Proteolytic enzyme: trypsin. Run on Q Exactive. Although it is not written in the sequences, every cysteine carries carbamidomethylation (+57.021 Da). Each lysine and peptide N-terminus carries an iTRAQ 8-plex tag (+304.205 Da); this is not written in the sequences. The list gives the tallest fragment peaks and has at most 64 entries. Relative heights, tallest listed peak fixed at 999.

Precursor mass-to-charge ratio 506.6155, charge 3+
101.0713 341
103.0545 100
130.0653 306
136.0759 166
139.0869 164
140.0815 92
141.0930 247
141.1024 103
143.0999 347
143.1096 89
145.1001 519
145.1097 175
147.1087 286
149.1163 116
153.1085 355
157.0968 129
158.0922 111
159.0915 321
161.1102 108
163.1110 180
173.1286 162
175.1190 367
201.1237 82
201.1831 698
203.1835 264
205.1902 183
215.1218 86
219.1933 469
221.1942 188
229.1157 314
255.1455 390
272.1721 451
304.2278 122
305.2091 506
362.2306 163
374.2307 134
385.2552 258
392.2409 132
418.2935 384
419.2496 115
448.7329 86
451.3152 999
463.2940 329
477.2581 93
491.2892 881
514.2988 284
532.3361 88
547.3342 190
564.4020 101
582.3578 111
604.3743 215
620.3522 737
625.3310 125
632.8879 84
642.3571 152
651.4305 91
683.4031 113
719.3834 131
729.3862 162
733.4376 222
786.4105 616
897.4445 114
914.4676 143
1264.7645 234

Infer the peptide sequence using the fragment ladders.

The precursor is at m/z 506.6155, its charge is 3+, and its neutral mass is 1516.825 Da.

Beginning at water plus a proton (19.018), read the y ions from the C-terminus:
y1 175.1190: +156.1012 = R
y2 272.1721: +97.0531 = P
y3 385.2552: +113.0831 = L/I
y4 514.2988: +129.0436 = E
y5 642.3571: +128.0583 = Q
y6 729.3862: +87.0291 = S
y7 786.4105: +57.0243 = G
y8 914.4676: +128.0571 = Q
MH+ minus the last y ion: 603.36 = a gap that could be L/I + W, after taking off the terminal +304.21

Reading the b ions from the N-terminus, with a proton (1.007) as the start:
b1 491.2892: +490.2819 = W with the terminal +304.21
b2 604.3743: +113.0851 = L/I

WLQGSQELPR matches; calculated mass 1516.830 Da. Telling L from I takes more than these masses.

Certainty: 99%
Peak assignments:
mz,ion
101.0713,imm Q
158.0922,y1-NH3
159.0915,imm W
175.1190,y1
255.1455,y2-NH3
272.1721,y2
385.2552,y3
448.7329,y8-H2O^2
463.2940,a1
491.2892,b1
514.2988,y4
604.3743,b2
625.3310,y5-NH3
642.3571,y5
729.3862,y6
786.4105,y7
897.4445,y8-NH3
914.4676,y8